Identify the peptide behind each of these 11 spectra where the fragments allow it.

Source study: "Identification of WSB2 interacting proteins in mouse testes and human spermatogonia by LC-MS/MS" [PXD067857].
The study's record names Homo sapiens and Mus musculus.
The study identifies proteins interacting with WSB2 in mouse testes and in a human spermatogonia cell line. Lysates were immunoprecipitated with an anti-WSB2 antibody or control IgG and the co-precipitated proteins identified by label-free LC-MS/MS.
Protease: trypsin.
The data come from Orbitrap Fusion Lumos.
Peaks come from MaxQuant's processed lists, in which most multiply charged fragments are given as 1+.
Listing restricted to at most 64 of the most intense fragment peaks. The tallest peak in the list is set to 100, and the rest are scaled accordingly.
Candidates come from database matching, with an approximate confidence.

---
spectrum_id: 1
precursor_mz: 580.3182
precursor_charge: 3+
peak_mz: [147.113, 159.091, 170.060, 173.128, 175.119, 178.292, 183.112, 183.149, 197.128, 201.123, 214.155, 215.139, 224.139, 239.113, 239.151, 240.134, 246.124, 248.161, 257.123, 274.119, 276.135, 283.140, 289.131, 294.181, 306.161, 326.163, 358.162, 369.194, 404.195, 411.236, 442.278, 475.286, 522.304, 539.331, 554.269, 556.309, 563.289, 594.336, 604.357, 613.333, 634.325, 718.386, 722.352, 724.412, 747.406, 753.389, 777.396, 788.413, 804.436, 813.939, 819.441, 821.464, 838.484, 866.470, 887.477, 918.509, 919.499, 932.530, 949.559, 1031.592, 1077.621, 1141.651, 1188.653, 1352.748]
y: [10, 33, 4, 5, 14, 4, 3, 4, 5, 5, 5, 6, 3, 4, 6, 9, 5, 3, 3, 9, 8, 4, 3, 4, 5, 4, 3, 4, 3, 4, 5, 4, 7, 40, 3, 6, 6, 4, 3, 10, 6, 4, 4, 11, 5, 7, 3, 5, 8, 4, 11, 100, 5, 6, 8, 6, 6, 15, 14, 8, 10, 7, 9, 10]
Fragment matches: {"159.091": "imm W", "173.128": "a2", "175.119": "y1", "183.112": "b2-H2O", "201.123": "b2", "246.124": "internal SW-CO", "257.123": "internal QQ", "274.119": "internal SW", "276.135": "internal FQ", "283.140": "internal PGQ", "369.194": "b3-H2O", "404.195": "internal FQQ", "411.236": "y7 2+", "442.278": "y3", "475.286": "y8 2+", "522.304": "y4-NH3", "539.331": "y4", "724.412": "y6", "804.436": "y7-NH3", "821.464": "y7", "932.530": "y8-NH3", "949.559": "y8", "1077.621": "y9", "1188.653": "y10-NH3", "1352.748": "y11"}
Rank 1: LSWFQQKPGQPPK[Acetyl]R (0.90)
Share of listed intensity explained: 62% | Bond coverage: 9 of 13 | Order not shown by the fragments: L1-S2, F4-Q5, G9-Q10, P12-K13

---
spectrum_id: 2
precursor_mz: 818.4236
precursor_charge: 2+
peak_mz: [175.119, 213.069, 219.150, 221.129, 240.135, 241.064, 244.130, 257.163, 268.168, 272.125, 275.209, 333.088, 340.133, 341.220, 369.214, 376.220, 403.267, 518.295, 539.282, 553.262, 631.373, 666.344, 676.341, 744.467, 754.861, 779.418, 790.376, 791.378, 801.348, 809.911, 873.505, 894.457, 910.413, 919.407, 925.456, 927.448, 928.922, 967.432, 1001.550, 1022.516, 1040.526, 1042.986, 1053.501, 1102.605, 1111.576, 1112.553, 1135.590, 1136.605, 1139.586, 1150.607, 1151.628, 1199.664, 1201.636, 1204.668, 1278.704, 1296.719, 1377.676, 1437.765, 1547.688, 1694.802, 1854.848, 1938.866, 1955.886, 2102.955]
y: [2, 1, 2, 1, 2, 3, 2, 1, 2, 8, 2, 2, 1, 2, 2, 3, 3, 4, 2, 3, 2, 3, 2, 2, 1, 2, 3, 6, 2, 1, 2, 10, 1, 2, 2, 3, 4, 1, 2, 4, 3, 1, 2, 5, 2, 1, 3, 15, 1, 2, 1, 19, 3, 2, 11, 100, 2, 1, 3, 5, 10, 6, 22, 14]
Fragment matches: {"213.069": "a2", "241.064": "b2", "257.163": "internal QK", "275.209": "y2", "340.133": "b3", "403.267": "y3", "518.295": "y4", "553.262": "internal PPTQE", "631.373": "y5", "666.344": "internal PPTQEL", "744.467": "y6", "809.911": "parent-NH3 2+", "873.505": "y7", "1102.605": "y9", "1199.664": "y10", "1278.704": "y11-H2O", "1296.719": "y11"}
Rank 1: C[Pyro-carbamidomethyl]PVPPTQELLDQKK (0.75) or something unlisted (0.25)

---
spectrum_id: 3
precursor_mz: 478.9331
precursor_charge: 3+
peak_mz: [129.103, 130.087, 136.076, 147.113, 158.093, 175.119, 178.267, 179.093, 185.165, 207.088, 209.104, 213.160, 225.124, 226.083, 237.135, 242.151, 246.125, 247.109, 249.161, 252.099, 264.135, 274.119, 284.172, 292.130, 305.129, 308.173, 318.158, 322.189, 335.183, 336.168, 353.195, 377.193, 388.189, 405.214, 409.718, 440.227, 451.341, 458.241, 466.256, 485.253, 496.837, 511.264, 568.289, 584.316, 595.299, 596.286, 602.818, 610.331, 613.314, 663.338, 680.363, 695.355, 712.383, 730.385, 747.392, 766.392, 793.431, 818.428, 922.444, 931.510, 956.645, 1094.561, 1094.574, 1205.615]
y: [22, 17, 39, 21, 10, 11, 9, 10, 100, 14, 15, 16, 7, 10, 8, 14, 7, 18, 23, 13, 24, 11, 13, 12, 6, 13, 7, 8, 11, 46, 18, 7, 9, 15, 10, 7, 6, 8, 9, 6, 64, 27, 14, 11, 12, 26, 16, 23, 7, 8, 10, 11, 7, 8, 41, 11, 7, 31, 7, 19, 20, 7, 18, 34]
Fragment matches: {"129.103": "y1-H2O", "130.087": "y1-NH3", "136.076": "imm Y", "147.113": "y1", "179.093": "internal S[Dehydrated]H-CO", "185.165": "a2", "207.088": "internal S[Dehydrated]H", "209.104": "internal AH", "213.160": "b2", "237.135": "internal HV", "242.151": "internal IQ", "264.135": "internal QY-CO", "284.172": "y2", "292.130": "internal QY", "308.173": "internal AHV", "322.189": "internal LAH", "335.183": "y3-H2O", "336.168": "y3-NH3", "353.195": "y3", "405.214": "internal IQY", "409.718": "y8 2+", "440.227": "y4", "466.256": "y9 2+", "485.253": "internal YLAH", "511.264": "y5", "602.818": "y11-H2O 2+", "610.331": "y6", "747.392": "y7", "818.428": "y8", "931.510": "y9", "1094.574": "y10", "1205.615": "y11-NH3"}
Rank 1: VIQYLAHVASS[Dehydrated]HK (0.85) or something unlisted (0.15)
Share of listed intensity explained: 63% | Bond coverage: 11 of 12 | Order not shown by the fragments: V1-I2

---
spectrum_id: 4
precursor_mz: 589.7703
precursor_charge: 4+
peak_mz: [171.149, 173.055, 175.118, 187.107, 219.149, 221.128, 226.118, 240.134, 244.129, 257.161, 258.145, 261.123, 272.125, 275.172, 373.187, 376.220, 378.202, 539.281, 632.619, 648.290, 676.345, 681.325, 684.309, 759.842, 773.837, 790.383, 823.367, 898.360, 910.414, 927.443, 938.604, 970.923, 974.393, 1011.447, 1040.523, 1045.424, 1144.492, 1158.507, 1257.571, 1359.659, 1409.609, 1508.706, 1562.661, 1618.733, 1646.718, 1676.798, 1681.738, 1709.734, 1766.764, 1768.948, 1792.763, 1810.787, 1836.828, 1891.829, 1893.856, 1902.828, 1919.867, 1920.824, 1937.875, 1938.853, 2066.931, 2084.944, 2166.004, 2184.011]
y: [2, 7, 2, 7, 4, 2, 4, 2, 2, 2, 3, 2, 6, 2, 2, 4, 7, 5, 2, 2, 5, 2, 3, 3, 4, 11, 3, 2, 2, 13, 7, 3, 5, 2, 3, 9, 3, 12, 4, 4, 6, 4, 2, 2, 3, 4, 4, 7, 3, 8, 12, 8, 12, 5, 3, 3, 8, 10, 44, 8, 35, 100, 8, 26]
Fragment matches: {"173.055": "b2", "226.118": "y5 3+", "244.129": "a3", "257.161": "y2-H2O", "258.145": "y2-NH3", "272.125": "b3", "275.172": "y2", "376.220": "y3", "539.281": "y4", "676.345": "y5", "790.383": "y6", "910.414": "y7-NH3", "927.443": "y7", "1040.523": "y8", "1359.659": "y11-H2O", "1508.706": "y12", "1676.798": "y14", "1836.828": "y15", "1919.867": "y16-H2O", "1937.875": "y16", "2066.931": "y17-H2O", "2084.944": "y17", "2166.004": "y18-H2O", "2184.011": "y18"}
Rank 1: GDVFTC[Carbamidomethyl]S[Dehydrated]VMHEALHNHYTQK (0.50) or GDVFTC[Carbamidomethyl]SVMHE[Dehydrated]ALHNHYTQK (0.25) or GDVFT[Dehydrated]C[Carbamidomethyl]SVMHEALHNHYTQK (0.15) or something unlisted (0.10)
The doubt is over which residue is modified.

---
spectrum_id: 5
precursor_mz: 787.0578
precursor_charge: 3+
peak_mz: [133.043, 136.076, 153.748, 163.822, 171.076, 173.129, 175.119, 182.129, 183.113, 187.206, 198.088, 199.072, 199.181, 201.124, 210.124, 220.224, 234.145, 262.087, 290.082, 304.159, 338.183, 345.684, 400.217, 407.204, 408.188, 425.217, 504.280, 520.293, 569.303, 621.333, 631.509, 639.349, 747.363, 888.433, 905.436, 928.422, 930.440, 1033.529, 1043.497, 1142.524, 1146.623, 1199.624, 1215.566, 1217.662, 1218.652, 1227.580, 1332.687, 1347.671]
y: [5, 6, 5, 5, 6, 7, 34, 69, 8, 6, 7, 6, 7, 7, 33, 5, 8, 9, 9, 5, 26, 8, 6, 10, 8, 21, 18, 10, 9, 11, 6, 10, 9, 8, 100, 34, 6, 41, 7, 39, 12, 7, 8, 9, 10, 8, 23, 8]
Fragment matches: {"133.043": "imm C(cam)", "173.129": "internal SL-CO", "175.119": "y1", "183.113": "internal S[Dehydrated]L", "198.088": "internal QS[Dehydrated]", "201.124": "internal SL", "210.124": "b2-H2O", "262.087": "internal TC[Carbamidomethyl]", "290.082": "internal C[Carbamidomethyl]E", "304.159": "y2", "338.183": "b3-H2O", "400.217": "y3-NH3", "407.204": "b4-H2O", "408.188": "b4-NH3", "425.217": "b4", "504.280": "y4", "520.293": "b5-H2O", "621.333": "b6-H2O", "639.349": "b6", "747.363": "y6", "905.436": "y8", "928.422": "b8", "1033.529": "y9", "1142.524": "b10", "1146.623": "y10", "1199.624": "y11-H2O", "1217.662": "y11", "1332.687": "y12"}
Rank 1: QVQS[Dehydrated]LTC[Carbamidomethyl]EVDALKGTNESLER (0.80) or something unlisted (0.20)

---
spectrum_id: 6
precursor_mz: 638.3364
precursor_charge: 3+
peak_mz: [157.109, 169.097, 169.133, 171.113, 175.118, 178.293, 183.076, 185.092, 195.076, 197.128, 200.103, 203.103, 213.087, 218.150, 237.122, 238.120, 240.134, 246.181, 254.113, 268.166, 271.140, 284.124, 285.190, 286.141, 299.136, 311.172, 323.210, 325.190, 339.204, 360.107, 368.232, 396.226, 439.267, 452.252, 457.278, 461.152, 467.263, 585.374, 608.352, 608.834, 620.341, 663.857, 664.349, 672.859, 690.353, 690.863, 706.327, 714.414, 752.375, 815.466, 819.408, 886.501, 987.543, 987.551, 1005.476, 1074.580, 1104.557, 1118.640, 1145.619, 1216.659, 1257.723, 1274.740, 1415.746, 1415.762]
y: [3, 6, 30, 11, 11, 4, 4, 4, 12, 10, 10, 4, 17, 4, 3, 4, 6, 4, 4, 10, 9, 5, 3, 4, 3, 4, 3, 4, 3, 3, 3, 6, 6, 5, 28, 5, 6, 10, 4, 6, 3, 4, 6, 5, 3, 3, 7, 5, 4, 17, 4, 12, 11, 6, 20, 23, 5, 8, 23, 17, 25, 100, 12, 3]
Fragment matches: {"203.103": "a2", "213.087": "b2-H2O", "218.150": "y2", "240.134": "internal PAA", "268.166": "internal APV", "271.140": "internal AQA", "284.124": "b3-H2O", "311.172": "internal PAAA", "339.204": "internal APVA", "368.232": "internal KPAA", "396.226": "internal PVAQ", "457.278": "y5", "467.263": "internal PVAQA", "585.374": "y6", "608.834": "y13 2+", "663.857": "y14-H2O 2+", "664.349": "y14-NH3 2+", "672.859": "y14 2+", "714.414": "y7", "815.466": "y8", "886.501": "y9", "987.551": "y10", "1074.580": "y11", "1145.619": "y12", "1216.659": "y13", "1415.746": "y15"}
Rank 1: ETAPVAQAASTATEKPAAAK (0.99)
Share of listed intensity explained: 41% | Bond coverage: 12 of 19 | Protein's organism: Mus musculus | Order not shown by the fragments: E1-V5, P16-A18, A19-K20

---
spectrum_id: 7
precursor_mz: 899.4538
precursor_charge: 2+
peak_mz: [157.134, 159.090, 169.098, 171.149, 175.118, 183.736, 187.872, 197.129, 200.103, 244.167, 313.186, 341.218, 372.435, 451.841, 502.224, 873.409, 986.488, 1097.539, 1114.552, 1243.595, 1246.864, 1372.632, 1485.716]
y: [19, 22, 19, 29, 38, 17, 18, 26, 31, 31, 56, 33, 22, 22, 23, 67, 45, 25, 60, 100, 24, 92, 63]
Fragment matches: {"157.134": "a2", "175.118": "y1", "200.103": "internal AQ", "313.186": "b3", "873.409": "y7", "986.488": "y8", "1114.552": "y9", "1243.595": "y10", "1372.632": "y11", "1485.716": "y12"}
Rank 1: IAQLEEQLDNET[Dehydrated]KER (0.25) or IAQLEEQLDNE[Dehydrated]TKER (0.20) or IAQLEEQLDNETKE[Dehydrated]R (0.20) or IAQLEEQLD[Dehydrated]NETKER (0.20) or something unlisted (0.15)
The doubt is over which residue is modified.

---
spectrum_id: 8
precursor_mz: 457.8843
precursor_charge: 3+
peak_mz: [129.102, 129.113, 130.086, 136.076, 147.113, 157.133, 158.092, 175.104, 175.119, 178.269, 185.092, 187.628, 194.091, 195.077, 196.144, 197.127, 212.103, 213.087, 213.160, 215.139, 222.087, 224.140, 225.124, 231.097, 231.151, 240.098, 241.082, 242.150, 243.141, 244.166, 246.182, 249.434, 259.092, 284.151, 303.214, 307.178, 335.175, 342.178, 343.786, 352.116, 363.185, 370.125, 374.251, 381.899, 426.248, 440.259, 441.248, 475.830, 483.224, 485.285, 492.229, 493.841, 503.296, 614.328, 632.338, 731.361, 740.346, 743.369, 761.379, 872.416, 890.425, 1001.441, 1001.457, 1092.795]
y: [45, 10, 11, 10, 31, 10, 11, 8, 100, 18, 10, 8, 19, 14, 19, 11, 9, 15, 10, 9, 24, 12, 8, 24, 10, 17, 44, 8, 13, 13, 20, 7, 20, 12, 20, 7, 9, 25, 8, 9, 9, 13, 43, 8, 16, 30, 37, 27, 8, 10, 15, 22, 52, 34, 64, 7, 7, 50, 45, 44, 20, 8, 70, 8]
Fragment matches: nothing assigned
Rank 1: none found

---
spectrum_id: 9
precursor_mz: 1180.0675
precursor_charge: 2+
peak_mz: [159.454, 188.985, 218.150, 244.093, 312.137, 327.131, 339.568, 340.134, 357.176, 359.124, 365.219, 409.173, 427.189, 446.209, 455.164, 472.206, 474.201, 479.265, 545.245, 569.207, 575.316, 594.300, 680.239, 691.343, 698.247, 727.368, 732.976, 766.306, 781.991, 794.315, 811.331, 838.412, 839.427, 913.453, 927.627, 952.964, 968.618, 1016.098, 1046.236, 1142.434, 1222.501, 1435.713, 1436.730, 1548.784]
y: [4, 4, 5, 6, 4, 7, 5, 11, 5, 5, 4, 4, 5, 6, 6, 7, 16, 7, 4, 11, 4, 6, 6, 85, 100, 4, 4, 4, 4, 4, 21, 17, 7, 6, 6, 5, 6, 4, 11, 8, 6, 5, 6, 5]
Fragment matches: {"218.150": "y2", "244.093": "internal NE", "312.137": "a3", "327.131": "internal PDN", "340.134": "b3", "357.176": "internal NEI", "365.219": "y3", "455.164": "b4", "472.206": "internal DNEI", "474.201": "internal FPDN", "479.265": "y4", "569.207": "b5", "680.239": "b6-H2O", "691.343": "y6", "698.247": "b6", "794.315": "b7-NH3", "811.331": "b7", "838.412": "y7", "1435.713": "y12", "1548.784": "y13"}
Rank 1: C[Pyro-carbamidomethyl]PVDNEILLENQLFPDNFAK (0.70) or something unlisted (0.30)

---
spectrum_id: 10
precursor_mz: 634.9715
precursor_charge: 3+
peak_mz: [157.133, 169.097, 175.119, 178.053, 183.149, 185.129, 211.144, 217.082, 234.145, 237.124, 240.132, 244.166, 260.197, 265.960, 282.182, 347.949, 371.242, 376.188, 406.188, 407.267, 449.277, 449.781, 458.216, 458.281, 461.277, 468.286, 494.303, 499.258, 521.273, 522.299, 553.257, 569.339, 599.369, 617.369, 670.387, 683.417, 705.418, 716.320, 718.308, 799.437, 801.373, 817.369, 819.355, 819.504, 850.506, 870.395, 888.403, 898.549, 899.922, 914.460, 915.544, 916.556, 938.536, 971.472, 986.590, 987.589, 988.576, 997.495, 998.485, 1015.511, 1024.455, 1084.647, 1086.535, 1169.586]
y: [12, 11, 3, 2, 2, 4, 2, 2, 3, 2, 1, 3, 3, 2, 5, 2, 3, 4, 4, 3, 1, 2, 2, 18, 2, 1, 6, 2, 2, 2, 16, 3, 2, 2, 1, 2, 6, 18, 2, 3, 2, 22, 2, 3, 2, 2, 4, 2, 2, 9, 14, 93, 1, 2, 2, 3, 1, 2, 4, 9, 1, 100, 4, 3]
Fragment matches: {"175.119": "y1", "406.188": "y3", "499.258": "b9-H2O 2+", "553.257": "y4", "670.387": "b6", "716.320": "y5", "799.437": "b7", "817.369": "y6", "870.395": "y7-H2O", "888.403": "y7", "914.460": "b8", "997.495": "b9-H2O", "998.485": "b9-NH3", "1015.511": "b9", "1086.535": "b10", "1169.586": "b11-H2O"}
Rank 1: ISNLKNEDTATYFC[Carbamidomethyl]AR (0.99)
Share of listed intensity explained: 23% | Bond coverage: 9 of 15 | Protein's organism: Mus musculus | Order not shown by the fragments: I1-N6, C14-A15

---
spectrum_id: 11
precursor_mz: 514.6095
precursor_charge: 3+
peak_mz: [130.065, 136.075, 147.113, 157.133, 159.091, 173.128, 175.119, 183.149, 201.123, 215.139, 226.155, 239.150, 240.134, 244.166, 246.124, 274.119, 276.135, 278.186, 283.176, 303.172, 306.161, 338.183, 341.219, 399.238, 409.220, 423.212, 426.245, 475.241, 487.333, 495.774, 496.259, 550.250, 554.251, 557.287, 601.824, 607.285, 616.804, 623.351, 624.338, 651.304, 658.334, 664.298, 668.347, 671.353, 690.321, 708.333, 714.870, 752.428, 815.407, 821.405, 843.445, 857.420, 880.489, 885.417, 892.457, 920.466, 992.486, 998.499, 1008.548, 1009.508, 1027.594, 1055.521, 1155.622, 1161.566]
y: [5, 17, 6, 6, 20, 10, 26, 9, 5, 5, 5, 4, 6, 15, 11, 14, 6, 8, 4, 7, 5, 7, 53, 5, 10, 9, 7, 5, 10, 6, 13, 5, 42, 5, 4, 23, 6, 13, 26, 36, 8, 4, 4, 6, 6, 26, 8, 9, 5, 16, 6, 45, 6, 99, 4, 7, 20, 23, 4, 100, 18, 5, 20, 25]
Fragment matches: {"147.113": "y1", "159.091": "imm W", "173.128": "a2", "201.123": "b2", "226.155": "y2-H2O", "244.166": "y2", "283.176": "internal KPG", "341.219": "y3", "624.338": "y6", "671.353": "y11 2+", "714.870": "y12 2+", "752.428": "y7", "880.489": "y8", "1008.548": "y9", "1155.622": "y10"}
Rank 1: LSWFQQKPGQ[Deamidated]PPK (0.85) or LSWFQQ[Deamidated]KPGQPPK (0.05)
The doubt is over which residue is modified.
Share of listed intensity explained: 21% | Bond coverage: 10 of 12 | Order not shown by the fragments: P8-Q10